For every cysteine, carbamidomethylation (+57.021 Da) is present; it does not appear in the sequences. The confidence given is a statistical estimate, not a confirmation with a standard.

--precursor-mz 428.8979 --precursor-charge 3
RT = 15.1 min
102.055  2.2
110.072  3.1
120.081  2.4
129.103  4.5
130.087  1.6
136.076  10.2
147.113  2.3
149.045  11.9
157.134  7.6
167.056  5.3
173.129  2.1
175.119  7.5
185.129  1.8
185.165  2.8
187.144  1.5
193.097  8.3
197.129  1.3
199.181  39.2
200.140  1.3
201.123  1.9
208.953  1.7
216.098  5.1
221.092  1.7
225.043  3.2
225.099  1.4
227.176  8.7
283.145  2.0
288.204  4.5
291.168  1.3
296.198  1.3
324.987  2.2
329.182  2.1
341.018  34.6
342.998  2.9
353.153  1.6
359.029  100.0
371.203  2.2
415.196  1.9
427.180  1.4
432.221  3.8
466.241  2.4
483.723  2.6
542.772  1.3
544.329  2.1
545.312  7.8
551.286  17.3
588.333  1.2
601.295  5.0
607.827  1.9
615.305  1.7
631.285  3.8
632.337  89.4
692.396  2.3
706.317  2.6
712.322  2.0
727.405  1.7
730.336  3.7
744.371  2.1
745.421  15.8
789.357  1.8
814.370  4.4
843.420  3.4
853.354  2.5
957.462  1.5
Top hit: LLTNLETESHK, probability 99%
Modified residues: none; Formula: C55H93N15O20; Monoisotopic mass: 1283.6721 Da; Backbone bonds with an ion: 7 of 10; Order not fixed by the main ion series: T7-E8, S9-H10
Explained peaks:
102.055	Imm-E
110.072	Imm-H
129.103	y1-H2O
130.087	y1-NH3
147.113	y1
199.181	a2
227.176	b2
371.203	y3
601.295	y5
712.322	y6-H2O
730.336	y6
843.420	y7
957.462	y8

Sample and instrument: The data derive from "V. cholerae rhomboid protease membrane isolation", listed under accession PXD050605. The specimen is from Vibrio cholerae O1 biovar El Tor str. N16961. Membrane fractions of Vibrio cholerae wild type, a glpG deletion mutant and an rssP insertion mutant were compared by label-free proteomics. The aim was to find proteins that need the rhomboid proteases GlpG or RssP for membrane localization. Recorded for this sample: strain: N16961; material: membrane fraction; fraction: gel band 10. The peptides result from digestion with trypsin. The instrument used was Orbitrap Fusion Lumos.